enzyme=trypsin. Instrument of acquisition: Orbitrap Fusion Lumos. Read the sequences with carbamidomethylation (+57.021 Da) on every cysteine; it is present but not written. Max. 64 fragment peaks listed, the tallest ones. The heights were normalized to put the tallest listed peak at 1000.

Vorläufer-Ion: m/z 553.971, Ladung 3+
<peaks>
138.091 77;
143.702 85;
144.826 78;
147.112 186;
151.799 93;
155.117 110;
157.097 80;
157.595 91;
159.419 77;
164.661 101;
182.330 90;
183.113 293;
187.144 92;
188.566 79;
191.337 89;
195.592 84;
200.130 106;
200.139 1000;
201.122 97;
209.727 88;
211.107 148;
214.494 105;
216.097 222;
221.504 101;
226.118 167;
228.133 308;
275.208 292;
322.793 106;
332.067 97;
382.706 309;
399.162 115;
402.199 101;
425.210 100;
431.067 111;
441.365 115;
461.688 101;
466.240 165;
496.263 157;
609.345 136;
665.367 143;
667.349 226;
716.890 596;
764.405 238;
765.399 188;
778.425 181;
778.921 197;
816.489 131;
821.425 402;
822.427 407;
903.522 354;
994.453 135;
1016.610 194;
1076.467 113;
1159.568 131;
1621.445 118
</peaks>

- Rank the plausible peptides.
  NLSQNSLSVAQKDKK (near certain)

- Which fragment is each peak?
  147.112 = y1, 200.139 = a2, 211.107 = b2-NH3, 228.133 = b2, 275.208 = y2, 402.199 = int NSLS, 425.210 = b4-H2O, 609.345 = y11^2, 716.890 = y13^2, 816.489 = y7, 903.522 = y8, 1016.610 = y9